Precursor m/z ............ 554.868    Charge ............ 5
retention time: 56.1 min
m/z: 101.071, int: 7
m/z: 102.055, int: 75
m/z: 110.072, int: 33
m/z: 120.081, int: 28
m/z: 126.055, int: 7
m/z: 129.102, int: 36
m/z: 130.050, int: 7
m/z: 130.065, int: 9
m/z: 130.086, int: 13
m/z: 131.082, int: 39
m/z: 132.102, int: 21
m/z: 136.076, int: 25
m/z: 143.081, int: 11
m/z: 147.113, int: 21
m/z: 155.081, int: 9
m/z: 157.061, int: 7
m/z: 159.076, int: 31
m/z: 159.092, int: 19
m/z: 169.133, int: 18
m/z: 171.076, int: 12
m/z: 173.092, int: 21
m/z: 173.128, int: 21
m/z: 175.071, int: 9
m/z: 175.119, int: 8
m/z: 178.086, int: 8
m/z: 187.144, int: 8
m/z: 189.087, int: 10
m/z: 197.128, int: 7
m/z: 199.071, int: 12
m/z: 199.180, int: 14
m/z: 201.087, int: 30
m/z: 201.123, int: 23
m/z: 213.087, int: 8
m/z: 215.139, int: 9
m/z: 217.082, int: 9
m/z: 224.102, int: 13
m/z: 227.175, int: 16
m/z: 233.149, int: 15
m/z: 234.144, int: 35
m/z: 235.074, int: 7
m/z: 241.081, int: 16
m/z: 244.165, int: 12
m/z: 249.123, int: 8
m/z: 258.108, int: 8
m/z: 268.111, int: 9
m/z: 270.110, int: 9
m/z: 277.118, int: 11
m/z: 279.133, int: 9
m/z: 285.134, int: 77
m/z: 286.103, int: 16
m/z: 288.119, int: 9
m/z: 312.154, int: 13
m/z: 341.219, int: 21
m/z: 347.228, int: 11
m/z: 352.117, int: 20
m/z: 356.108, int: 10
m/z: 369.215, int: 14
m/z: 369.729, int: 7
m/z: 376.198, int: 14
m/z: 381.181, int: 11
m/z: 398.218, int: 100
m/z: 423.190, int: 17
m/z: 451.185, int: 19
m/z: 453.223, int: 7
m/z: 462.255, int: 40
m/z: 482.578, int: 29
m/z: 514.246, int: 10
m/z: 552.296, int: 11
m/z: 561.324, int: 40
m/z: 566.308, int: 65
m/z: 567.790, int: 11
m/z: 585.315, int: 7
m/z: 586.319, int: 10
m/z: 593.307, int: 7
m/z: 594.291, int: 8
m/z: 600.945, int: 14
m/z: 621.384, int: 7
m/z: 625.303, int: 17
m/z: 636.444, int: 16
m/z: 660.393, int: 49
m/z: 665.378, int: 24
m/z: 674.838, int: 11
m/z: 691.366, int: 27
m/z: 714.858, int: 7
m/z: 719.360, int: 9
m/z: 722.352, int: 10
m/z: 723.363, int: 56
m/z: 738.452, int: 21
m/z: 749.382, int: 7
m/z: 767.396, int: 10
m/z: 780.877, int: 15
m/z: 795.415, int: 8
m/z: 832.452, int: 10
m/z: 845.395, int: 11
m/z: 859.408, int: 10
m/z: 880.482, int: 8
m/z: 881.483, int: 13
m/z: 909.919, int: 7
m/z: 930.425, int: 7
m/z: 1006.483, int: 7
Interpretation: FHIPAVESAEEDPVDKFHQNVM(+15.99)SK
Chance of being right: 99%
Lower-ranked matches: none
Explained intensity: 44%
Backbone bonds with an ion: 18 of 23
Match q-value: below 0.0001
Residues the ladder does not order: F1-H2, P4-A5, E7-A9, N20-V21
Explained peaks: 147.113: y1 | 234.144: y2 | 381.181: y3 | 594.291: y5 | 722.352: y6 | 859.408: y7 | 1006.483: y8 | 567.790: y9++ | 625.303: y10++ | 674.838: y11++ | 723.363: y12++ | 482.578: y12+++ | 780.877: y13++ | 845.395: y14++ | 909.919: y15++ | 285.134: b2 | 398.218: b3 | 566.308: b5 | 665.378: b6 | 129.102: y1-H2O | 130.086: y1-NH3 | 795.415: y7-CH4SO | 593.307: y10-CH4SO++ | 691.366: y12-CH4SO++ | 270.110: int ESA-H2O | 288.119: int ESA | 312.154: int DPV | 101.071: imm(Q) | 102.055: imm(E) | 110.072: imm(H) | 120.081: imm(F)

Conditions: The origin of the sample is Drosophila melanogaster. Digestion: trypsin. These are HCD spectra acquired on Q Exactive.